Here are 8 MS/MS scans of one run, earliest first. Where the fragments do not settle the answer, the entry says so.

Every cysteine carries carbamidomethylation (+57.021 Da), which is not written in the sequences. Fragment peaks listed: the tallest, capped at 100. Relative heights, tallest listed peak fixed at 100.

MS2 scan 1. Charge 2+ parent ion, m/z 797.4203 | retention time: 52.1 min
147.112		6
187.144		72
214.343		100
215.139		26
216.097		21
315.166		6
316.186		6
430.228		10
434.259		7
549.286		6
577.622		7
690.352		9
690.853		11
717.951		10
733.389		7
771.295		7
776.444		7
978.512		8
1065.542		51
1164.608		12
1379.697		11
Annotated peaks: no assignments
Call: unassigned

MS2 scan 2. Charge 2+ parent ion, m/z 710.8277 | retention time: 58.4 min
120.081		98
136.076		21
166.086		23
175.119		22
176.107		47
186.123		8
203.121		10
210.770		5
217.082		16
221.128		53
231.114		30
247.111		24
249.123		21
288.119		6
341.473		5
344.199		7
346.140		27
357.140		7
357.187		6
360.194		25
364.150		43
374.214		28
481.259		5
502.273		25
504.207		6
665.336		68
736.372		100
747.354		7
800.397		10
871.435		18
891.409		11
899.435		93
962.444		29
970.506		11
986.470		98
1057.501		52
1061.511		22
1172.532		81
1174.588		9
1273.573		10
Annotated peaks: no assignments
Call: no confident match

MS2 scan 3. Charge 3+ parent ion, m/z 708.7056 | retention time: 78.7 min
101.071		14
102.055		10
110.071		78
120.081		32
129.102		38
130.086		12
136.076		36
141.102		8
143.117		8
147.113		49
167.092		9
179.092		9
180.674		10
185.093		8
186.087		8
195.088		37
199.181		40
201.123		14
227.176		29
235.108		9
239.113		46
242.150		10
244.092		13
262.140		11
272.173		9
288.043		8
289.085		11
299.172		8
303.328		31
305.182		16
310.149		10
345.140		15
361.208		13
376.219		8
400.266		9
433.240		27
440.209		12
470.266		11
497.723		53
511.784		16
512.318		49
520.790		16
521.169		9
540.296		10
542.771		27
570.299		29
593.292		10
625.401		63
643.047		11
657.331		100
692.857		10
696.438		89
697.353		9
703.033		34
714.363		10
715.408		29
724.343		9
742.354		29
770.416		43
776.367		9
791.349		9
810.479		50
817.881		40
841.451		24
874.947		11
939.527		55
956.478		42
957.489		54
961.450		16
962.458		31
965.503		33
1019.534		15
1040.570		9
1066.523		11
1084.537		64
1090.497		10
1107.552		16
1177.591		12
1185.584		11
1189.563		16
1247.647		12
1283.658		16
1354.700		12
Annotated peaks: {"y1": 147.113, "y3": 305.182, "y4": 376.219, "y5": 433.240, "y6": 570.299, "y7": 657.331, "y8": 770.416, "y9": 841.451, "y10": 956.478, "y12": 1084.537, "y12++": 542.771, "y13": 1185.584, "y13++": 593.292, "b4": 512.318, "b5": 625.401, "b6": 696.438, "b7": 810.479, "b8": 939.527, "b8++": 470.266, "b9": 1040.570, "b9++": 520.790, "b12": 1283.658, "b13": 1354.700, "b17++": 874.947, "y1-H2O": 129.102, "y1-NH3": 130.086, "y12-H2O": 1066.523, "b9-H2O++": 511.784, "b10-H2O++": 540.296, "precursor-NH3+++": 703.033, "int. HG-CO": 167.092, "int. AN": 186.087, "int. HG": 195.088, "int. LI-CO": 199.181, "int. IS": 201.123, "int. LI": 227.176, "int. NE": 244.092, "int. IAN": 299.172, "int. NET": 345.140, "E immonium": 102.055, "H immonium": 110.071}
Call: RLIEIANETGADAISHGATGK (medium, 80%) or R[Methyl]LVEIANETGADAISHGATGK (very low, 5%) or RLVE[Methyl]IANETGADAISHGATGK (very low, 5%)

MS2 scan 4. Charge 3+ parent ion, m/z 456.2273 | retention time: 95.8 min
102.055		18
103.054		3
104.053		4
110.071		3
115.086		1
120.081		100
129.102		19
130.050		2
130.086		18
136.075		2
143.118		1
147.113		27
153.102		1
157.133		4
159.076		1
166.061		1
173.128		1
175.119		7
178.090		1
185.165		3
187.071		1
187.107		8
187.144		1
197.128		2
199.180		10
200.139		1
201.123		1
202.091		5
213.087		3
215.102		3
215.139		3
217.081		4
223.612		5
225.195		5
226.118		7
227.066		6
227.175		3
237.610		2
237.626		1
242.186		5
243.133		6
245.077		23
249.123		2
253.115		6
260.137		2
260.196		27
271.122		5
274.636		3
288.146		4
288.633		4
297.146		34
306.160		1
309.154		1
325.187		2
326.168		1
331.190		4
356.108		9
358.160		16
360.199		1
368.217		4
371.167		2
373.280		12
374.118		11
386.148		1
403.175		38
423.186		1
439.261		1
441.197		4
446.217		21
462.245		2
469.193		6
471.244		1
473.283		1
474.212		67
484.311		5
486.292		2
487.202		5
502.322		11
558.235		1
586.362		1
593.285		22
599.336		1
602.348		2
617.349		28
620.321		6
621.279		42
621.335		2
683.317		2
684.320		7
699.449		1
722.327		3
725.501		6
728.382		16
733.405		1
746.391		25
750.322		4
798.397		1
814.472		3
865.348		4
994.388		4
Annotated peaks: {"y1": 147.113, "y2": 260.196, "y3": 373.280, "y3++": 187.144, "y4": 502.322, "y5": 617.349, "y6": 746.391, "b2": 288.146, "b3": 403.175, "b3++": 202.091, "b4": 474.212, "b4++": 237.610, "b5": 621.279, "b6": 750.322, "b7": 865.348, "b8": 994.388, "y1-H2O": 129.102, "y1-NH3": 130.086, "y2-H2O": 242.186, "y4-H2O": 484.311, "y5-H2O": 599.336, "y6-H2O": 728.382, "b2-NH3": 271.122, "b3-NH3": 386.148, "a4": 446.217, "a5": 593.285, "a6": 722.327, "int. DA-CO": 159.076, "int. DA": 187.071, "int. LL-CO": 199.180, "int. EL-CO": 215.139, "int. ED-CO": 217.081, "int. ED-H2O": 227.066, "int. LL": 227.175, "int. EL": 243.133, "int. ED": 245.077, "int. EDE-H2O": 356.108, "int. DEL": 358.160, "int. EDE": 374.118, "int. DELL": 471.244, "int. EDEL": 487.202, "E immonium": 102.055, "M immonium": 104.053, "F immonium": 120.081}
Call: MRDAFEDELLK (high, 99%)
Chemical formula: C59H95N15O20S | Error: +0.2 ppm | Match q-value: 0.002

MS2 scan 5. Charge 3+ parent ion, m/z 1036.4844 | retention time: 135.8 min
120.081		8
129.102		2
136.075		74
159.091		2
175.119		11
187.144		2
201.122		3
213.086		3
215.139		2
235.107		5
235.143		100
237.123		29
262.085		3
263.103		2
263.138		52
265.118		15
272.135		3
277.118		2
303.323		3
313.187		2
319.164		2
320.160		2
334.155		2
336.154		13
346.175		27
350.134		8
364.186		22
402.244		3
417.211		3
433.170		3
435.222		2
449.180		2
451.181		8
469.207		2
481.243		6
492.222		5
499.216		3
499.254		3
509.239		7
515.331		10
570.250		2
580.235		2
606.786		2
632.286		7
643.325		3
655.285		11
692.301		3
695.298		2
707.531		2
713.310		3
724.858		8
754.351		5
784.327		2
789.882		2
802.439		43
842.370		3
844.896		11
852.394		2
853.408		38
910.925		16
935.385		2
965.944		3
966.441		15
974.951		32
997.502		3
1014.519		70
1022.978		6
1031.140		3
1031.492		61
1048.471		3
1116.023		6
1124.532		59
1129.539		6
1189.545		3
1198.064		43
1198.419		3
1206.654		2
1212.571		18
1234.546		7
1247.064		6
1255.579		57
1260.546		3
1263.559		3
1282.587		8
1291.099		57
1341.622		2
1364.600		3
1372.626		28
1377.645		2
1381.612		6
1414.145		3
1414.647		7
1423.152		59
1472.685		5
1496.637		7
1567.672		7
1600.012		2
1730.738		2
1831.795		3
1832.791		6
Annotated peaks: {"y4": 492.222, "y5": 655.285, "y6": 754.351, "y7": 853.408, "y10": 1212.571, "y10++": 606.786, "y11": 1341.622, "b2": 262.085, "b10": 1263.559, "b10++": 632.286, "y1-H2O": 129.102, "F immonium": 120.081, "Y immonium": 136.075}
Call: NM[Oxidation]FIRPTEEELKN[Deamidated]FEPDFVVYNACK (low, 45%) or none of these (low, 55%)

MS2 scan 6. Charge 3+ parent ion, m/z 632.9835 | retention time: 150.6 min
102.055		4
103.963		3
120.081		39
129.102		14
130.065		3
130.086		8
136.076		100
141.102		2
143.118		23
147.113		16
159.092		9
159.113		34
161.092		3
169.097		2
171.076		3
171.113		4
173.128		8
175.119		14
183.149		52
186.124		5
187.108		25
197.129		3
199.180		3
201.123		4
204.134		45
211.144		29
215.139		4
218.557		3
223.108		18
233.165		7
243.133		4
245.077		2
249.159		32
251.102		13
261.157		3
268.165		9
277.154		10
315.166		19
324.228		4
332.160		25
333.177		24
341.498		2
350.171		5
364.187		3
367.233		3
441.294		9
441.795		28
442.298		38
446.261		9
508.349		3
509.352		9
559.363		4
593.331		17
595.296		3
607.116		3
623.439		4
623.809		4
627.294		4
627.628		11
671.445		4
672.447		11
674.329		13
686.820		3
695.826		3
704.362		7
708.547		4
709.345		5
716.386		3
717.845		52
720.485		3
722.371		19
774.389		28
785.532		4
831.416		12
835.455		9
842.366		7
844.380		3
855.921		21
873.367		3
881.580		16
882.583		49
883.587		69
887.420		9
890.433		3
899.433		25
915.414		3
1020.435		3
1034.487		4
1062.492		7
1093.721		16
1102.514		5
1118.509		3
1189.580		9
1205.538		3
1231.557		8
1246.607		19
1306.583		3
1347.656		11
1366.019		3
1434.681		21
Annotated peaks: no assignments
Call: unassigned

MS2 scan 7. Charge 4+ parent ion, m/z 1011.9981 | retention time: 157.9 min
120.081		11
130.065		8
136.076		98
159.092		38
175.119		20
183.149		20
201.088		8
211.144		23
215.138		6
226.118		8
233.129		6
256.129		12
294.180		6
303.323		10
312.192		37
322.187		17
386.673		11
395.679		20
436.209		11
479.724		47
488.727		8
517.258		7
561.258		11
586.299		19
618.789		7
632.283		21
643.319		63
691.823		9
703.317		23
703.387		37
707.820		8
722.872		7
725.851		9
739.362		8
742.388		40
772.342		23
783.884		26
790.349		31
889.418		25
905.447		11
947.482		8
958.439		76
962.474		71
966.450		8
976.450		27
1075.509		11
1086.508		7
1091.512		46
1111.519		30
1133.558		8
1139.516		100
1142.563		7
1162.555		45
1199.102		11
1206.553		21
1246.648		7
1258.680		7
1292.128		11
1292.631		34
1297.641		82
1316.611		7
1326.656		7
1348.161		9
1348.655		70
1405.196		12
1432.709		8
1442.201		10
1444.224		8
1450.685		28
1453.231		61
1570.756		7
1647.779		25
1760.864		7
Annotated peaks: {"y1": 175.119, "y2": 322.187, "y4": 586.299, "y5": 643.319, "y6": 742.388, "y7": 905.447, "y8": 962.474, "y9": 1091.512, "y10": 1162.555, "y14": 1647.779, "y15": 1760.864, "y23++": 1297.641, "y24++": 1348.161, "y26++": 1453.231, "b4": 517.258, "b5": 632.283, "b6": 703.317, "b7": 790.349, "b7++": 395.679, "b8": 889.418, "b9": 976.450, "b9++": 488.727, "b10": 1139.516, "b11++": 618.789, "b13": 1450.685, "b13++": 725.851, "b21++": 1142.563, "b22++": 1199.102, "b24++": 1292.128, "y26-H2O++": 1444.224, "b7-H2O": 772.342, "b7-H2O++": 386.673, "b8-H2O++": 436.209, "b9-H2O": 958.439, "b9-H2O++": 479.724, "b10-H2O++": 561.258, "b21-H2O++": 1133.558, "a10": 1111.519, "precursor+++": 1348.655, "int. PI-CO": 183.149, "int. EA": 201.088, "int. PI": 211.144, "int. IT": 215.138, "int. PQ": 226.118, "int. PIT-H2O": 294.180, "int. PIT": 312.192, "F immonium": 120.081, "Y immonium": 136.076, "W immonium": 159.092, "b24++ 13C": 1292.631}
Call: RCTVDASVSYPITPQSEAAHLIGELWAEGYVGTYFR selected as M+1 (high, 99%)
Chemical formula: C182H271N47O56S | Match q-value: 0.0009

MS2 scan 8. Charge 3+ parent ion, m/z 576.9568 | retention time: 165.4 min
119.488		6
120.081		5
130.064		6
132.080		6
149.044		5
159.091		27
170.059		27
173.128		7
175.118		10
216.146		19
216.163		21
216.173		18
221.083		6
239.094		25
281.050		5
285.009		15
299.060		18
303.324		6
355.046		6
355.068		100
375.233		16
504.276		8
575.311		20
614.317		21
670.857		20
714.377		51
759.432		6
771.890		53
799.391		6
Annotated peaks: {"y1": 175.118, "y3": 375.233, "y4": 504.276, "y5": 575.311, "y7": 759.432, "y11++": 614.317, "y12++": 670.857, "y13++": 714.377, "y14++": 771.890, "F immonium": 120.081, "W immonium": 159.091}
Call: WDSLGEFLALAESLR plus a sodium ion in place of a proton (+21.982 Da), site not determined (fairly high, 90%)

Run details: The sample: organism: microbial mat metagenome (Epsilon- and Gammaproteobacteria); material: filamentous microbial biofilm; setting: shallow-water marine gas vent, about 3 m depth; extract: total protein, Laemmli buffer and urea, in-gel trypsin digest; method: label-free nanoLC-MS/MS, C18, Q Exactive HF, data-dependent acquisition. The proteins underwent trypsin digestion.